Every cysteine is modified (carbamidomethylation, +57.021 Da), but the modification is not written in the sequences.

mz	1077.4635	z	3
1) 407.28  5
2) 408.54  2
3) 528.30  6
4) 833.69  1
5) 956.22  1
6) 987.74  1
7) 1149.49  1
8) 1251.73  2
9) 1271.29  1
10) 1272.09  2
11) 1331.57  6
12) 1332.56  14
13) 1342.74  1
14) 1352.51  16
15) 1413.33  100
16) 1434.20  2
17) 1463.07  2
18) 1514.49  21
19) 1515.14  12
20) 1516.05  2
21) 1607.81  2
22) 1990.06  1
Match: TVYFAEEVQCEGNSFHKSCFLCMVCK
How sure: possible
Close rivals: none in contention
Measured neutral mass: 3229.369 Da
Marked peaks:
1413.33,b23 2+
1352.51,y22-NH3 2+
1332.56,y10
1515.14,y24 2+
1251.73,y20-H2O 2+

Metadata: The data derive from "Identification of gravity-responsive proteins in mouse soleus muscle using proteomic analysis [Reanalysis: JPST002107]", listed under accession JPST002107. In terms of species, the sample is from Mus musculus. Protease used: trypsin. Data were collected with CID fragmentation on LTQ Orbitrap Elite. Expect fragment mass errors of up to 0.5 m/z.